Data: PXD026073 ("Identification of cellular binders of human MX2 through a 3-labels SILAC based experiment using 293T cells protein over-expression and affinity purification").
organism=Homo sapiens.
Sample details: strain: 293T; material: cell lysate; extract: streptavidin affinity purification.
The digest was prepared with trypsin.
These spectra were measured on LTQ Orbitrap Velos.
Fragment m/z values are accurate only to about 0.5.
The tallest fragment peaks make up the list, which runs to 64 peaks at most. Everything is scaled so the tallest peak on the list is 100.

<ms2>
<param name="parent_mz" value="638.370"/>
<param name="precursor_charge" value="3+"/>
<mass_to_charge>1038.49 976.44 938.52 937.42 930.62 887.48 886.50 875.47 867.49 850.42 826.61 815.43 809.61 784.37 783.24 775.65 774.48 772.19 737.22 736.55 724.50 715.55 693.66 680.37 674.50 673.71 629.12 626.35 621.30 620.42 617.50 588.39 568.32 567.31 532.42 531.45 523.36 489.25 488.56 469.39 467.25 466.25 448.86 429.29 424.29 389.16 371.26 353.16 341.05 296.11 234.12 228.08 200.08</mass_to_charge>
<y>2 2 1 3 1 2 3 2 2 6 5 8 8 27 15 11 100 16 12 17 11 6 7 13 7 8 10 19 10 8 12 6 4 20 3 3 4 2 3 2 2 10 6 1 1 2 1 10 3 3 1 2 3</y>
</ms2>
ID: AGK(+4.03)DLVSSLTSGLLTIGDR(+6.02) (secure)
Molecular formula: C75[13C]6H139[2H]4N23O29
Calculated mass: 1912.0874 Da
Matched intensity: 34%
Bond coverage: 10 of 18
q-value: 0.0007
Taxon: Homo sapiens
Fragment annotation:
296.11,y2
353.16,y3
466.25,y4
567.31,y5
680.37,y6
850.42,y8
937.42,y9
489.25,b5
588.39,b6
875.47,b9
532.42,b11++
617.50,b13++
673.71,b14++
724.50,b15++
809.61,b17++
523.36,b11-H2O++
715.55,b15-H2O++
772.19,b16-H2O++
467.25,y4 13C
568.32,y5 13C
938.52,y9 13C